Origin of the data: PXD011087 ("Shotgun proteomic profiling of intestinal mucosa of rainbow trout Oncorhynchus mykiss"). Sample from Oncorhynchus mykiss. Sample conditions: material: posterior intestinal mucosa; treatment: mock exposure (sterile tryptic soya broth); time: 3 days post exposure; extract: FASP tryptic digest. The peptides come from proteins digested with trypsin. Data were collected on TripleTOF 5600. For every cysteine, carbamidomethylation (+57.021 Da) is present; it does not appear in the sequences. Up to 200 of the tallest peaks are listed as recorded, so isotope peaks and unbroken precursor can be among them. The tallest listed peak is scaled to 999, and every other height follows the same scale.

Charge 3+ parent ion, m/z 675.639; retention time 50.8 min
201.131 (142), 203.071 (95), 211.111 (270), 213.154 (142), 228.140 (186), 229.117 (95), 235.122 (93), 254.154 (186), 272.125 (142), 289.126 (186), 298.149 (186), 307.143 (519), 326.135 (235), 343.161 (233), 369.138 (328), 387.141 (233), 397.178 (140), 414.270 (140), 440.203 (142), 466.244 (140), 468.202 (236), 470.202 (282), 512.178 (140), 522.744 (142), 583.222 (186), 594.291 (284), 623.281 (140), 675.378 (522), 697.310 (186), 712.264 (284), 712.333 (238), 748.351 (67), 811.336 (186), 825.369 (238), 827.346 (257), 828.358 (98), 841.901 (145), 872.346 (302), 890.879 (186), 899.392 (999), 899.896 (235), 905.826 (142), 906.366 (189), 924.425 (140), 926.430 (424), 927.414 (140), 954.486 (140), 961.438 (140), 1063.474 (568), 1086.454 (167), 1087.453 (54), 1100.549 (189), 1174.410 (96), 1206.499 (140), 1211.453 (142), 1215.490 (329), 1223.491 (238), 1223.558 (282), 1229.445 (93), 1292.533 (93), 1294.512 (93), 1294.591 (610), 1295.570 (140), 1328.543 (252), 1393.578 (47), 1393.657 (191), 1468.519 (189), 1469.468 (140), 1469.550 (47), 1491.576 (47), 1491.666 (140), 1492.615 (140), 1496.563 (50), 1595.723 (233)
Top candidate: NLDSTTVACHVDEIYCK - 99%
PTMs: only the fixed ones
Theoretical neutral mass: 2023.8979 Da
Share of listed intensity explained: 35%
Bond coverage: 10 of 16
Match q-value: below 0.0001
Species: Oncorhynchus mykiss
Explained peaks: 307.14 y2, 470.20 y3, 712.33 y5, 827.35 y6, 926.43 y7, 1063.47 y8, 697.31 y11²⁺, 1595.72 y13, 899.39 y15²⁺, 343.16 b3, 1206.50 y9-NH3, 890.88 y15-NH3²⁺, 211.11 b2-NH3, 326.14 b3-NH3, 1295.57 b12-H2O, 468.20 internal VACH, 899.90 y15²⁺ isotope